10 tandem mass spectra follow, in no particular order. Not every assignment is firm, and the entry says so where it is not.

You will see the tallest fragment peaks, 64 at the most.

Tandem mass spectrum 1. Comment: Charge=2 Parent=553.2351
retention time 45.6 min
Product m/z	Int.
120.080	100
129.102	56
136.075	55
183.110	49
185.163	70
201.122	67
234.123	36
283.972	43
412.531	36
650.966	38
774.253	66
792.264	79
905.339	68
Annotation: nothing assigned
Interpretation: no confident match

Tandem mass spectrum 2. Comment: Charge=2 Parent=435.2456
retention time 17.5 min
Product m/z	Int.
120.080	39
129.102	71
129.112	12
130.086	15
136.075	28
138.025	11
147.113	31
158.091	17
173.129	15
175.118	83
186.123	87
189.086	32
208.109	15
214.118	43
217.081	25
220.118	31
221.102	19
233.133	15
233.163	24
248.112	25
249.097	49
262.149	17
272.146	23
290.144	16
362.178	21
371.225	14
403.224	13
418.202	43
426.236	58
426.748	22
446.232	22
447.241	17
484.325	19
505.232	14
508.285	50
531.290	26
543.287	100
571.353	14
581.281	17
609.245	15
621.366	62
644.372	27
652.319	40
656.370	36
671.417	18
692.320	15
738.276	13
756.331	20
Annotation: 129.112 is imm(R) | 158.091 is y1-NH3 | 175.118 is y1 | 186.123 is a2 | 214.118 is b2 | 262.149 is y2 | 272.146 is y5 2+ | 426.236 is precursor-H2O 2+ | 446.232 is y4 | 543.287 is y5 | 656.370 is y6
Interpretation: NVLPPSSR (confidence 80%)

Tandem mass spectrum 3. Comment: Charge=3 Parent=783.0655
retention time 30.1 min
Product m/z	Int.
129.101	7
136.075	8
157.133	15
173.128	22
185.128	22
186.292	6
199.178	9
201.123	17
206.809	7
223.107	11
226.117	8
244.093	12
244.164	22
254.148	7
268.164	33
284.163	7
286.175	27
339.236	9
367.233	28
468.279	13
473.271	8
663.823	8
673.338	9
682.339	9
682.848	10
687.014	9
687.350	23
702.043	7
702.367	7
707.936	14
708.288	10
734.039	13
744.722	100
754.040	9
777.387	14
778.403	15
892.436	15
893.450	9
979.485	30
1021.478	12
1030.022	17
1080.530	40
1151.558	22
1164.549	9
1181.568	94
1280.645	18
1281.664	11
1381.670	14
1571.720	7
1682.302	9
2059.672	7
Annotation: nothing assigned
Interpretation: unknown

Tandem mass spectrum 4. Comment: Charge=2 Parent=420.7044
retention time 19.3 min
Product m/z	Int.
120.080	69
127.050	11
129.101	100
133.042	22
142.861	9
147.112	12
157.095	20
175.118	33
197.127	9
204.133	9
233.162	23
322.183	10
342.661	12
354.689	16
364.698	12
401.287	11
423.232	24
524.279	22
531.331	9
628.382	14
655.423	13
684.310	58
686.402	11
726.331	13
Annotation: 120.080 is imm(F) | 129.101 is a2 | 133.042 is imm(C(cam)) | 157.095 is b2 | 175.118 is y1 | 322.183 is y2 | 342.661 is y5 2+ | 423.232 is y3 | 524.279 is y4 | 684.310 is y5
Interpretation: GVC(cam)TTFR (confidence 90%)

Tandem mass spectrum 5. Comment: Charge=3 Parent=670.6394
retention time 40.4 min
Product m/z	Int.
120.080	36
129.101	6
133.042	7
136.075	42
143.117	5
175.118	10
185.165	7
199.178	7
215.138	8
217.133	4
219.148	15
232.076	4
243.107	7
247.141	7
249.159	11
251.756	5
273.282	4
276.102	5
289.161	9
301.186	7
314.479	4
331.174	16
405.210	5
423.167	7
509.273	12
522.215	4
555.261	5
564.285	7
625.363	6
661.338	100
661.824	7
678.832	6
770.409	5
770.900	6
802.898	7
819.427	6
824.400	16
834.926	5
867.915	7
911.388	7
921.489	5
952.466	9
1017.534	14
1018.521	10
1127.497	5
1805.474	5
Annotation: 120.080 is imm(F) | 136.075 is imm(Y) | 175.118 is y1 | 219.148 is a2 | 243.107 is QN internal | 247.141 is b2 | 276.102 is QM(ox) internal | 331.174 is y5 2+ | 423.167 is QM(ox)F internal | 564.285 is y4 | 661.338 is y5 | 824.400 is y6 | 911.388 is b7 | 952.466 is y7
Interpretation: VFQNQM(ox)FM(ox)QYPFNQR (confidence 90%)

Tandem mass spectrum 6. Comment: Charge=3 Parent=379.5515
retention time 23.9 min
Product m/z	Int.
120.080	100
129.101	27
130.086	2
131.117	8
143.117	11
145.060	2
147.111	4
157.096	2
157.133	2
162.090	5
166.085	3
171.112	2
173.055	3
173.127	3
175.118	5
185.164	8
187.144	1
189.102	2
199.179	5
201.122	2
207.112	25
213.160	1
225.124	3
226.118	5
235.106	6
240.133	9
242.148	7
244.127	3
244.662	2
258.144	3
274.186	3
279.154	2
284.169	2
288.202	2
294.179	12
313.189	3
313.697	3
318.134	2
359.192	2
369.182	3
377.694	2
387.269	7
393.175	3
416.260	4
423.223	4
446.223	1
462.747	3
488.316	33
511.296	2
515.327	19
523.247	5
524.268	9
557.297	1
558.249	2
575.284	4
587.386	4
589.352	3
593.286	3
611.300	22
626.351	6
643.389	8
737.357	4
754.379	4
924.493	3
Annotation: 129.101 is y1-H2O | 130.086 is y1-NH3 | 147.111 is y1 | 185.164 is a2 | 213.160 is b2 | 284.169 is y2 | 369.182 is y6-NH3 2+ | 377.694 is y6 2+ | 462.747 is y8 2+ | 511.296 is y4 | 626.351 is b6 | 737.357 is y6-NH3 | 754.379 is y6 | 924.493 is y8
Interpretation: IVGLQDNLHK (confidence 65%)

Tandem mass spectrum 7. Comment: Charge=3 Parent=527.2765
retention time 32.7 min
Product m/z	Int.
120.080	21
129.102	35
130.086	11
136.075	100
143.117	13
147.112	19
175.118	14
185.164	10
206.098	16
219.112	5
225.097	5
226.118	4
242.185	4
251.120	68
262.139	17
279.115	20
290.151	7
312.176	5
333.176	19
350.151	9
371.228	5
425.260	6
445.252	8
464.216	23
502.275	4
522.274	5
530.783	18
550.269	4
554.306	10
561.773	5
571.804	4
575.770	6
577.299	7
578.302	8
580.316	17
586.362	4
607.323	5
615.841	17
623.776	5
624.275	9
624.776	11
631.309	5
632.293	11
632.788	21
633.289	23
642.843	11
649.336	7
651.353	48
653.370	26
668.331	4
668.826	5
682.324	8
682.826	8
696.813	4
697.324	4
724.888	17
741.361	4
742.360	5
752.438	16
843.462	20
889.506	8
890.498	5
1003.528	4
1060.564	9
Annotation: nothing assigned
Interpretation: unidentified

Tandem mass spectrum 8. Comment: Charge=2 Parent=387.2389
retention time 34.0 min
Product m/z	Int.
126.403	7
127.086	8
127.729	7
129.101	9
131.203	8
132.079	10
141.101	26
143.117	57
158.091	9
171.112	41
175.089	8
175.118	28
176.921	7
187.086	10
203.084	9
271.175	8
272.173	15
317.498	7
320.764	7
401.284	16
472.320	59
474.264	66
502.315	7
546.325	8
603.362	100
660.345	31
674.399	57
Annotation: 143.117 is a2 | 158.091 is y1-NH3 | 171.112 is b2 | 175.089 is AM-CO internal | 175.118 is y1 | 203.084 is AM internal | 271.175 is y2-NH3 | 401.284 is y3 | 472.320 is y4 | 603.362 is y5 | 674.399 is y6
Interpretation: VAMAILR (confidence 90%)

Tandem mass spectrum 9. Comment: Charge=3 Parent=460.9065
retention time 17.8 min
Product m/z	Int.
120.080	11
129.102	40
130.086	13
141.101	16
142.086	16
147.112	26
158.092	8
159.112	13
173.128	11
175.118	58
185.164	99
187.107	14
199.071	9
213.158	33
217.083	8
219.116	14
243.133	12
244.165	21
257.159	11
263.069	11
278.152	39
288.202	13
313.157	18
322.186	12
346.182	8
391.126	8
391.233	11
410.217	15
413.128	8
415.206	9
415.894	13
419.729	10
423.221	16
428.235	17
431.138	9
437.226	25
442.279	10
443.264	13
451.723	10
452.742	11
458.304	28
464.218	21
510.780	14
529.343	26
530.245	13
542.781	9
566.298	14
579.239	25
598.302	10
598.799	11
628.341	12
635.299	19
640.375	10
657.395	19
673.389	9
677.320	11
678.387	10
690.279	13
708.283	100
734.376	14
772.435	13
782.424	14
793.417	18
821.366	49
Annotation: 141.101 is a2 | 158.092 is y1-NH3 | 175.118 is y1 | 415.206 is y6 2+ | 437.226 is y11 3+ | 510.780 is y9-CH4SO 2+ | 542.781 is y9 2+ | 598.302 is y10-NH3 2+ | 598.799 is y10-NH3 2+ M+1 | 628.341 is y5-CH4SO
Interpretation: APQAIAHM(ox)ELQR (confidence 35%)

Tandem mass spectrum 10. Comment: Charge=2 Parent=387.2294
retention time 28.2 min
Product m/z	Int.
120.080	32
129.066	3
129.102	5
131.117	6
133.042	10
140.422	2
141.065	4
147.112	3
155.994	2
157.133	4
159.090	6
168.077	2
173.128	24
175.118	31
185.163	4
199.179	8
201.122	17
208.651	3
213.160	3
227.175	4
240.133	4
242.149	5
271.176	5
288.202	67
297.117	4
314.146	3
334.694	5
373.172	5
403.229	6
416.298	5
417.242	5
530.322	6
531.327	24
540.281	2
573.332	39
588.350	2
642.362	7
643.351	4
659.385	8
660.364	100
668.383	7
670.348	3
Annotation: 173.128 is a2 | 175.118 is y1 | 201.122 is b2 | 240.133 is b3-H2O | 271.176 is y2-NH3 | 288.202 is y2 | 373.172 is SGID internal | 403.229 is y3 | 573.332 is y5 | 660.364 is y6
Interpretation: ISGIDIR (confidence 75%)

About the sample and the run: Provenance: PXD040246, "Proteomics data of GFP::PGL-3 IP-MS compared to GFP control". The sample is from Caenorhabditis elegans. Proteins were subjected to digestion with trypsin. The measurements used Orbitrap Exploris 480 as the mass spectrometer and HCD for fragmentation.